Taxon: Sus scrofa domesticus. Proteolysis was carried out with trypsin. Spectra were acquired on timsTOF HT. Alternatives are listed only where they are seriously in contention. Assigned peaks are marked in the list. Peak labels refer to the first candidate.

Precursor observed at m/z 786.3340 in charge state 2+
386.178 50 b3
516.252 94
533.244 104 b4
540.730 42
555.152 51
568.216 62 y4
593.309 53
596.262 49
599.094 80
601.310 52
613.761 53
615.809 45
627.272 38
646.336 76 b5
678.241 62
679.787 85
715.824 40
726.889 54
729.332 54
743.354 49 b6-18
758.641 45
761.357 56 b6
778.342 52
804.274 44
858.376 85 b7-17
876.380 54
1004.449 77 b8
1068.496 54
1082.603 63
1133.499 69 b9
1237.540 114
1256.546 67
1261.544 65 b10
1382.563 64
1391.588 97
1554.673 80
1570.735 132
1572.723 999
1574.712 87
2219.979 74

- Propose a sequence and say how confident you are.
    QAWFIDNEEQEY 0.99

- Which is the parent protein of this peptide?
  Annexin A1 (ANXA1, P19619), residues 10 to 21; it is shared, with other genes numbering 6.

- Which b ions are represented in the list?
  b3, b4, b5, b6, b8, b9 and b10.

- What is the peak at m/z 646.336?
  The ion b5 gives the peak at m/z 646.336; it corresponds to the first 5 residues (QAWFI), charge 1+.

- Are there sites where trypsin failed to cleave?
  Missed cleavages: none.